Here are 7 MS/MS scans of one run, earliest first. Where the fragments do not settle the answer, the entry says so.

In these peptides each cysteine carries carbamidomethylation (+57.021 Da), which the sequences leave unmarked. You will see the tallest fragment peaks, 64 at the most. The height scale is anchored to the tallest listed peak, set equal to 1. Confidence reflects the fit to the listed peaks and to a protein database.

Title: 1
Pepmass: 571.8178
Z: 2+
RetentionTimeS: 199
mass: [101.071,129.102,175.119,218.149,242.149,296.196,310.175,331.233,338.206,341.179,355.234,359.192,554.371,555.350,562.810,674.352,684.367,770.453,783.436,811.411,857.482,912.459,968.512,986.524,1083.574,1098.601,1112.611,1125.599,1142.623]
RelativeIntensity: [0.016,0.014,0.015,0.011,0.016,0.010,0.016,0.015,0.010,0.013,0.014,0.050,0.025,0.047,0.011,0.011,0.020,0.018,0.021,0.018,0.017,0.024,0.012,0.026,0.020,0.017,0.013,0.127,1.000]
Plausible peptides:
* RESPTIVQGR: 90%
Precursor error: +0.6 ppm
Order not fixed by the main ion series: P4-I6, Q8-G9
Identified fragments: 101.071 -> imm Q | 175.119 -> y1+ | 562.810 -> parent-H2O++ | 684.367 -> b6+ | 770.453 -> y7+ | 783.436 -> b7+ | 857.482 -> y8+ | 968.512 -> b9+ | 986.524 -> y9+ | 1142.623 -> parent+

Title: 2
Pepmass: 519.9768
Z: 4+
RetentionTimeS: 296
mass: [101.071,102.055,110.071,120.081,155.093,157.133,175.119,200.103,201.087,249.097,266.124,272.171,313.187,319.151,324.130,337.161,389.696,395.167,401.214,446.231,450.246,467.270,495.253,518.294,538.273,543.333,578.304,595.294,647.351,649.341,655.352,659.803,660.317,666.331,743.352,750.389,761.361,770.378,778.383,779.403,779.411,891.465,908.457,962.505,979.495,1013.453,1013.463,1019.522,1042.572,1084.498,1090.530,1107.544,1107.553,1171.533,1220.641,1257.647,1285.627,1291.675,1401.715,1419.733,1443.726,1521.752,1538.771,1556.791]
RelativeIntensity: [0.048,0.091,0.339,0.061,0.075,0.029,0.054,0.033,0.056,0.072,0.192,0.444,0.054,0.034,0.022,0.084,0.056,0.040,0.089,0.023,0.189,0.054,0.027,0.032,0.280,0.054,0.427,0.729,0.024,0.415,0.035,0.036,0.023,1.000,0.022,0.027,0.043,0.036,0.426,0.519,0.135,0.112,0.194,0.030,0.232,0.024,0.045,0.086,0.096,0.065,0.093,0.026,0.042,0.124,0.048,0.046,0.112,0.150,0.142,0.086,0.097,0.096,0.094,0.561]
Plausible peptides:
* M(ox)TNHCVFSANEDHETIR: 90%
Precursor error: -0.4 ppm
Order not fixed by the main ion series: M1-V6, N10-E11, E14-I16
Identified fragments: 102.055 -> imm E | 110.071 -> imm H | 120.081 -> imm F | 175.119 -> y1+ | 518.294 -> y4+ | 655.352 -> y5+ | 659.803 -> y11++ | 770.378 -> y6+ | 1013.463 -> y8+ | 1084.498 -> y9+ | 1171.533 -> y10+

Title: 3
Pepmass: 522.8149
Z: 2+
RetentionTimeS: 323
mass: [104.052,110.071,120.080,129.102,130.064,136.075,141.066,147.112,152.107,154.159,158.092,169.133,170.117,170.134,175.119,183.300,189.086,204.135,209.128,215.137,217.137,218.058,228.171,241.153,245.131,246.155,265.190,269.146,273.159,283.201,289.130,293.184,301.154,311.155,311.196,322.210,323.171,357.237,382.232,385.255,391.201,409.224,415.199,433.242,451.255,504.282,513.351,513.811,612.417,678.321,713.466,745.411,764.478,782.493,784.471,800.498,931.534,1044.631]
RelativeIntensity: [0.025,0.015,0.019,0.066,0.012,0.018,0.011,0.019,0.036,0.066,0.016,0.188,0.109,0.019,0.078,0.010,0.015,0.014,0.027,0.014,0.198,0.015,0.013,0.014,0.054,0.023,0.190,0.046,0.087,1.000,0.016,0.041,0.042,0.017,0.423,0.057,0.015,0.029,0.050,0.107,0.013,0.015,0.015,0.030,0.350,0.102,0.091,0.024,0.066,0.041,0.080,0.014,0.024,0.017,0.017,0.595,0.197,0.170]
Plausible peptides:
* LMSTVKPLR: 99%
Precursor error: -0.9 ppm
Order not fixed by the main ion series: P7-L8
Identified fragments: 104.052 -> imm M | 158.092 -> y1-NH3+ | 175.119 -> y1+ | 217.137 -> a2+ | 245.131 -> b2+ | 357.237 -> y6++ | 385.255 -> y3+ | 415.199 -> b4-H2O+ | 513.351 -> y4+ | 513.811 -> parent-H2O++ | 612.417 -> y5+ | 713.466 -> y6+ | 782.493 -> y7-H2O+ | 800.498 -> y7+ | 931.534 -> y8+

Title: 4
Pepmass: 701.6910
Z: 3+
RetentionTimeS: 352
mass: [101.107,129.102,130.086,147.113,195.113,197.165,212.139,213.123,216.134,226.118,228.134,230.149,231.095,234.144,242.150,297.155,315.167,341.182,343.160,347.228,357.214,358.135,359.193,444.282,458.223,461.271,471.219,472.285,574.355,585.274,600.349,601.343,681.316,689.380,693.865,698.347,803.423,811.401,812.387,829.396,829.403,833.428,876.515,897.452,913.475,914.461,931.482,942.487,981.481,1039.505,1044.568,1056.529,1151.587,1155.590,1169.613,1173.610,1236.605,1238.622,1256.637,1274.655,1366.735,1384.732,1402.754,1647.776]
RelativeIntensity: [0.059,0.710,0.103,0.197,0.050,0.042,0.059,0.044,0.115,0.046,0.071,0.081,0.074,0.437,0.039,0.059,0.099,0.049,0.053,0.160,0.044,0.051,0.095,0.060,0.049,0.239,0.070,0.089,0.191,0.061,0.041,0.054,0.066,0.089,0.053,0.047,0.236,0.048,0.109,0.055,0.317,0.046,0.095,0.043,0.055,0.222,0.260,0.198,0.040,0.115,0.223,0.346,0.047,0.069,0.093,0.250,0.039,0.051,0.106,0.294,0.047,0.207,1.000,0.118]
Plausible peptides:
* KDVLPGAEGPASGEGHAGNLAR: 60%
Identified fragments: 101.107 -> a1+ | 216.134 -> a2+ | 226.118 -> b2-H2O+ | 601.343 -> y6+ | 981.481 -> y10+ | 1236.605 -> y13+ | 1647.776 -> y18+

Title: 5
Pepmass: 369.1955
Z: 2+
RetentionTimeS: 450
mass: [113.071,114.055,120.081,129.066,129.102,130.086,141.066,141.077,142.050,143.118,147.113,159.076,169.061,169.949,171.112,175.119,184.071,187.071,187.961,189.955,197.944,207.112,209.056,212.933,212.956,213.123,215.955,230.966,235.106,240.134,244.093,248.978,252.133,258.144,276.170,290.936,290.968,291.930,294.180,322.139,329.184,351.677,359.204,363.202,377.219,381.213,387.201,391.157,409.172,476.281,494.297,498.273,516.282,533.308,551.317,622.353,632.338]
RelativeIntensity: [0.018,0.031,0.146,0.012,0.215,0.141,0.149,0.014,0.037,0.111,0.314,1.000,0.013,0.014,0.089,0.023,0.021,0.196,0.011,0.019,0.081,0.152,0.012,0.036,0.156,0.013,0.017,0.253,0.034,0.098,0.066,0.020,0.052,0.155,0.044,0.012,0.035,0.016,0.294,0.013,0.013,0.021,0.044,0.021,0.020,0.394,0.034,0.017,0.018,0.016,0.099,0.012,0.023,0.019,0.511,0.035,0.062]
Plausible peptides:
* DAGLSFK: 99%
Precursor error: +1.2 ppm
Order not fixed by the main ion series: none
Identified fragments: 120.081 -> imm F | 129.066 -> internal AG | 129.102 -> y1-H2O+ | 130.086 -> y1-NH3+ | 143.118 -> internal GL-CO | 147.113 -> y1+ | 159.076 -> a2+ | 169.061 -> b2-H2O+ | 171.112 -> internal GL | 187.071 -> b2+ | 207.112 -> internal SF-CO | 235.106 -> internal SF | 240.134 -> internal GLS-H2O | 244.093 -> b3+ | 258.144 -> internal GLS | 276.170 -> y2-H2O+ | 294.180 -> y2+ | 329.184 -> internal AGLS | 363.202 -> y3-H2O+ | 381.213 -> y3+ | 476.281 -> y4-H2O+ | 494.297 -> y4+ | 533.308 -> y5-H2O+ | 551.317 -> y5+ | 622.353 -> y6+

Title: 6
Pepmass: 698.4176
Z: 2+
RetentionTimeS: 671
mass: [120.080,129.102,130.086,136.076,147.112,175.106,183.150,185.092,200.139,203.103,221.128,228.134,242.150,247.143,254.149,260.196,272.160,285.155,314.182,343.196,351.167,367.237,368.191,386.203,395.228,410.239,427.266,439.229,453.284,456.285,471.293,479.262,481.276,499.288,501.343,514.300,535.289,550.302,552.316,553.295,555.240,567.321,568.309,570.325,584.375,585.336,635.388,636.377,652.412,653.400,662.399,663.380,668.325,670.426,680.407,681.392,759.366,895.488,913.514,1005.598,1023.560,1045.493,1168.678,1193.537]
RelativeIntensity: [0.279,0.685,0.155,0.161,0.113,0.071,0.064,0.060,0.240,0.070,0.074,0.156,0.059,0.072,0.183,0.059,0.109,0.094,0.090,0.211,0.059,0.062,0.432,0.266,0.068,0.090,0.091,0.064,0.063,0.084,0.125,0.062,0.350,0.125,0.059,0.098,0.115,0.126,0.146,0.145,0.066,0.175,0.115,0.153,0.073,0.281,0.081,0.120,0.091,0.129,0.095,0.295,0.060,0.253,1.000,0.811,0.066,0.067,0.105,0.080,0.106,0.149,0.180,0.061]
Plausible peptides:
* KVYYEVIQLIK: 90%
Precursor error: +2.4 ppm
Order not fixed by the main ion series: K1-V2, Y4-I7
Identified fragments: 129.102 -> y1-H2O+ | 130.086 -> y1-NH3+ | 136.076 -> imm Y | 147.112 -> y1+ | 260.196 -> y2+ | 501.343 -> y4+ | 895.488 -> b7+ | 1005.598 -> y8+ | 1023.560 -> b8+ | 1168.678 -> y9+

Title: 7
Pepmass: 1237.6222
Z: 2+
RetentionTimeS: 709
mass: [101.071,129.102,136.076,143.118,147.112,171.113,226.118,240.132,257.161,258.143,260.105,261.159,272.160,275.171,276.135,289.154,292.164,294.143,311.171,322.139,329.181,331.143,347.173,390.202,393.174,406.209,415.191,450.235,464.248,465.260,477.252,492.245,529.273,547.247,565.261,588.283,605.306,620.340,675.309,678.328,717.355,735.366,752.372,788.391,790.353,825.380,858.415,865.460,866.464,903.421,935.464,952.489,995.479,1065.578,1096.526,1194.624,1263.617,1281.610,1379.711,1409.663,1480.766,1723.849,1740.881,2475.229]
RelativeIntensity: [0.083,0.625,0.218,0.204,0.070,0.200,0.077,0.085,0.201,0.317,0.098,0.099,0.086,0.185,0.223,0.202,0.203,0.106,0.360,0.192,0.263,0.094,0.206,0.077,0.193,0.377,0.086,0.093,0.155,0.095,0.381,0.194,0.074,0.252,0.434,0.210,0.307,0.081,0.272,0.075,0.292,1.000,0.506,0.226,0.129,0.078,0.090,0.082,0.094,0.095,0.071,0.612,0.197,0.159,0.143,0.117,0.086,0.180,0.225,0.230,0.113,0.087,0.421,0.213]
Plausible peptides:
* AVTGYKDPYTGQQISLFQAMQK: 99%
Precursor error: -0.5 ppm
Order not fixed by the main ion series: A1-V2, P8-Y9, G11-Q12
Identified fragments: 101.071 -> imm Q | 129.102 -> y1-H2O+ | 136.076 -> imm Y | 143.118 -> a2+ | 147.112 -> y1+ | 171.113 -> b2+ | 257.161 -> y2-H2O+ | 258.143 -> y2-NH3+ | 260.105 -> internal MQ | 261.159 -> internal LF | 272.160 -> b3+ | 275.171 -> y2+ | 276.135 -> internal FQ | 292.164 -> internal YK | 311.171 -> b4-H2O+ | 322.139 -> internal TGY | 329.181 -> b4+ | 331.143 -> internal QAM | 347.173 -> internal FQA | 406.209 -> y3+ | 415.191 -> internal TGQQ | 450.235 -> internal TGYK | 464.248 -> a5+ | 477.252 -> y4+ | 492.245 -> b5+ | 547.247 -> internal PYTGQ | 588.283 -> y5-NH3+ | 605.306 -> y5+ | 620.340 -> b6+ | 675.309 -> internal PYTGQQ | 717.355 -> b7-H2O+ | 735.366 -> b7+ | 752.372 -> y6+ | 865.460 -> y7+ | 935.464 -> b17++ | 952.489 -> y8+ | 995.479 -> b9+ | 1065.578 -> y9+ | 1096.526 -> b10+ | 1281.610 -> b12+ | 1409.663 -> b13+

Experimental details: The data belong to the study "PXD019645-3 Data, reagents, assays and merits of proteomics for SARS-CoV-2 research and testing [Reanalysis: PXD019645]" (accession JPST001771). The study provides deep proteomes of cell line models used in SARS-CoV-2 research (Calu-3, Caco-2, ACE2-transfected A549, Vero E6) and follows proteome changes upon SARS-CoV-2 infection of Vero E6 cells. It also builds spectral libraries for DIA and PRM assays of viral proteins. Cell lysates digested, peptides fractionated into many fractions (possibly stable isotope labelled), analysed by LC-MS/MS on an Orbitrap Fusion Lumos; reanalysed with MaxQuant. Experimental condition: material: cells. The enzyme used for digestion was trypsin. Instrument for these spectra: Orbitrap Fusion Lumos.